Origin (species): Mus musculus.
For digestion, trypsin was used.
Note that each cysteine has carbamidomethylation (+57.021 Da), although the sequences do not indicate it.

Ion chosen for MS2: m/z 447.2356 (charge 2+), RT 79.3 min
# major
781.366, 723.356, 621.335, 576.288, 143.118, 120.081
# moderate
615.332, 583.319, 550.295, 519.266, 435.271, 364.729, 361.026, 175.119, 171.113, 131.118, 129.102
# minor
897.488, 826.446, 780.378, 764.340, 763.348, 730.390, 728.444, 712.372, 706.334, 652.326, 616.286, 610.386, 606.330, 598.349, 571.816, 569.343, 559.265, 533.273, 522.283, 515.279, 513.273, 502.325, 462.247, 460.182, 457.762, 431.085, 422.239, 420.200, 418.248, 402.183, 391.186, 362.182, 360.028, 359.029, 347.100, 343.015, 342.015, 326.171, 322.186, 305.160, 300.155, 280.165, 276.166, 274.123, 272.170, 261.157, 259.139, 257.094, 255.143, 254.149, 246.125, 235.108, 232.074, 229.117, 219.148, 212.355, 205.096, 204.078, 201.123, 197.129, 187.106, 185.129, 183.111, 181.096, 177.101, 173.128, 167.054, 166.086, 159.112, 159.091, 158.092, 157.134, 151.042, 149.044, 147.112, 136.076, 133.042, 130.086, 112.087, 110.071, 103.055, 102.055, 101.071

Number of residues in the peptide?
Residue count: 8.

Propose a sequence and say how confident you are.
AVFGGWTR
ID confidence: secure

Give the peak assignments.
175.12 y1; 276.17 y2; 462.25 y3; 519.27 y4; 576.29 y5; 723.36 y6; 362.18 y6++; 171.11 b2; 158.09 y1-NH3; 259.14 y2-NH3; 559.27 y5-NH3; 706.33 y6-NH3; 143.12 a2; 177.10 int FG-CO; 205.10 int FG; 112.09 imm R-NH3; 120.08 imm F; 159.09 imm W
Likely also present: ICADLFR (2+, m/z 447.73): 274.12 b2; 322.19 y2; 435.27 y3; 460.18 b4; 550.30 y4; 621.34 y5; 781.37 y6